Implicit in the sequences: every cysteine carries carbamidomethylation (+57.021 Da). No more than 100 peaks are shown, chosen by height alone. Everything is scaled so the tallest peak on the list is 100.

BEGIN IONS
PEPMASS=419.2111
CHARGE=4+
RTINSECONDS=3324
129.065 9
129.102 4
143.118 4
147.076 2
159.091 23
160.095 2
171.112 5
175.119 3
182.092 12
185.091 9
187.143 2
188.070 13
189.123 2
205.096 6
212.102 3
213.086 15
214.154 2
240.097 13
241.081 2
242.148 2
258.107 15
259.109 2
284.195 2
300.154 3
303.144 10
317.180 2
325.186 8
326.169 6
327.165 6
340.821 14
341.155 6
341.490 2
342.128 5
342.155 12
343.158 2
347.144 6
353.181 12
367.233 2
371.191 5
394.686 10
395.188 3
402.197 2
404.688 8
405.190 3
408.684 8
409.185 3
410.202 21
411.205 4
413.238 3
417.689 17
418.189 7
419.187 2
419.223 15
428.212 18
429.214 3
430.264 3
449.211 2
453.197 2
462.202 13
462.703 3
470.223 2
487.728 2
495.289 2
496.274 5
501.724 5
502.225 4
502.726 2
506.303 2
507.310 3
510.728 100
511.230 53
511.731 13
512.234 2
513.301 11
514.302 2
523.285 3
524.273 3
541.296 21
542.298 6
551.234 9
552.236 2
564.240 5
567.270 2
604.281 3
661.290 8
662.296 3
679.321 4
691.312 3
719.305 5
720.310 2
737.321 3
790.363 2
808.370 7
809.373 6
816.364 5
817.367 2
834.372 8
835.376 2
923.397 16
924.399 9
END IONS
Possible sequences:
  EQIGLIPDEK[+72.0211]HHW (prob. 35%)
Matched peaks: y7^2 (510.728), y7^2 isotope (511.230), imm W (159.091), b4-H2O (410.202), b5 (541.296), b4 (428.212), y6 (923.397), internal-PD (213.086), b2 (258.107), y7^3 (340.821), b2-H2O (240.097), y6^2 (462.202), y7^2 2nd isotope (511.731), b3-H2O (353.181), y2 (342.155), a5 (513.301), y6 isotope (924.399), internal-PD-CO (185.091), y5^2 (404.688), y5 (808.370), internal-IPD (326.169), y7^3 isotope (341.155), y5 isotope (809.373), b5 isotope (542.298), y1 (205.096), internal-PDEK[+72.0211]HH (816.364), y7-H2O^2 (501.724), internal-PDE (342.128), internal-IG (171.112), b3 (371.191), y7-H2O^2 isotope (502.225), b4-H2O isotope (411.205), internal-IG-CO (143.118), b5-H2O (523.285), b4 isotope (429.214), b5-NH3 (524.273), internal-EK[+72.0211]HH (604.281), y6^2 isotope (462.703), y5^2 isotope (405.190), imm W isotope (160.095), b2-NH3 (241.081), y2 isotope (343.158), internal-PDEK[+72.0211]HH isotope (817.367), a5 isotope (514.302), y8^2 (567.270), y6-H2O^2 (453.197), internal-QI-CO (214.154), y7^3 2nd isotope (341.490), internal-IGL (284.195), y7-H2O^2 2nd isotope (502.726), y7^2 3rd isotope (512.234), y5-H2O (790.363), internal-QI (242.148), b2 isotope (259.109)

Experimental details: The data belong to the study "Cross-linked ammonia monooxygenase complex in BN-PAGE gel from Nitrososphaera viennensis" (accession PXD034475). Origin (species): Nitrososphaera viennensis EN76. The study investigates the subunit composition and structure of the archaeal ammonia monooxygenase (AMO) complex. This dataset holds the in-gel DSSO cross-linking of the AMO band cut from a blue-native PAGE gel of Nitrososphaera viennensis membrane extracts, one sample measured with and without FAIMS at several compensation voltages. Proteins were cut into peptides with trypsin. The mass spectrometer used was Q Exactive HF, with HCD as the fragmentation method.